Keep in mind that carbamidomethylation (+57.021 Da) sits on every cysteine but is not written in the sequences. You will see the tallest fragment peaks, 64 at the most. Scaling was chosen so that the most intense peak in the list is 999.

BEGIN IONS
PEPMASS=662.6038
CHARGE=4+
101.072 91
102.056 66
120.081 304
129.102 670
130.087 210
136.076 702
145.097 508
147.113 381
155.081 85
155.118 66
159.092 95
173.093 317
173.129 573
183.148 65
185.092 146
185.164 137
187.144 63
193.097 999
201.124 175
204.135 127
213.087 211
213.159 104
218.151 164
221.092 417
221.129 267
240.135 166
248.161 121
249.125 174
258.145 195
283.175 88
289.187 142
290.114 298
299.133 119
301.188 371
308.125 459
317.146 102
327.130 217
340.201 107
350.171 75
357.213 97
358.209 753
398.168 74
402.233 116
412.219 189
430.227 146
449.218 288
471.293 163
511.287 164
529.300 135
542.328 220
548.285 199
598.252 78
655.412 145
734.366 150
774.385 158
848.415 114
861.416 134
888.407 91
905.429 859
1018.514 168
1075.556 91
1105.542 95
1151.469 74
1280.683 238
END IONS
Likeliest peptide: TASGIVIPDNAAEKPDQGEVLAIGPGK
Certainty: 90%
Not ruled out: none close
PTMs: none | Theoretical neutral mass: 2646.3865 Da | Matched intensity: 42% | Protein: Co-chaperonin GroES (groES, Q0KDR8) | Location: 21-47 | Taxon: Cupriavidus necator | Measured neutral mass: 2646.386 Da | Order taken from the database: T1-A2, S3-G4, I7-K14, P15-V20
Peak annotations:
101.072,Imm-Q
102.056,Imm-E
129.102,y1-H2O
130.087,y1-NH3
145.097,a2
147.113,y1
155.081,b2-H2O
173.093,b2
204.135,y2
240.135,internal-SGI-H2O
258.145,internal-SGI
283.175,y3-H2O
299.133,b4-H2O
301.188,y3
317.146,b4
327.130,internal-PDN
357.213,internal-SGIV
358.209,y4
398.168,internal-PDNA
402.233,a5
412.219,b5-H2O
430.227,b5
471.293,y5
511.287,b6-H2O
529.300,b6
542.328,y6
655.412,y7
1280.683,y13

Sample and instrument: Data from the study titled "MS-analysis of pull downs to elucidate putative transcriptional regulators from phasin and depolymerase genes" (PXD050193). Sample: Cupriavidus necator H16. The sample: strain: Re2058/pCB113 (derived from H16); material: promoter pull-down eluate from crude protein extract; medium: mineral salts medium with canola oil and urea; treatment: promoter DNA pull-down. The protease used was trypsin. Acquisition instrument: Q Exactive HF. Fragments with a clear isotope pattern were recalculated as singly charged ions.